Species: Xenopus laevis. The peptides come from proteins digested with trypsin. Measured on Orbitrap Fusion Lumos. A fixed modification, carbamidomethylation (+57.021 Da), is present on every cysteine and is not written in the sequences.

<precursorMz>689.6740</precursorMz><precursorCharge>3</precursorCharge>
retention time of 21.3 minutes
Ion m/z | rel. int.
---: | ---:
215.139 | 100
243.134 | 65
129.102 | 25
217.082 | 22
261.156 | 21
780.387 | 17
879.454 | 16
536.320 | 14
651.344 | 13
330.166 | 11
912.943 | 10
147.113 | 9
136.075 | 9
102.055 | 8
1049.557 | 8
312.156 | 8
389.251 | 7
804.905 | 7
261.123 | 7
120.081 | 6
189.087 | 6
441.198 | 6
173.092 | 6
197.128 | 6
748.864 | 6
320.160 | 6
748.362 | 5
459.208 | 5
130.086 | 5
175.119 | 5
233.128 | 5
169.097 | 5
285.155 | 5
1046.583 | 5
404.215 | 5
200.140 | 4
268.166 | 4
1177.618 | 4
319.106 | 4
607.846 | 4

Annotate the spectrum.
mz,ion
147.113,y1
261.156,y2
389.251,y3
536.320,y4
651.344,y5
780.387,y6
879.454,y7
1049.557,y9
1177.618,y10
748.362,y13++
804.905,y14++
912.943,y16++
243.134,b2
330.166,b3
459.208,b4
129.102,y1-H2O
130.086,y1-NH3
312.156,b3-H2O
441.198,b4-H2O
215.139,a2
189.087,internal ES-CO
217.082,internal ES
285.155,internal LGN
319.106,internal GNM(ox)
102.055,imm. E
120.081,imm. F
748.864,y13++ 13C

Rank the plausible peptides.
{"LESELGNM(ox)QGLVEDFKNK": "99%"}

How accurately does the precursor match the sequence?
Expected m/z 689.6736; deviation +0.6 ppm.

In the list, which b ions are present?
b2, b3 and b4.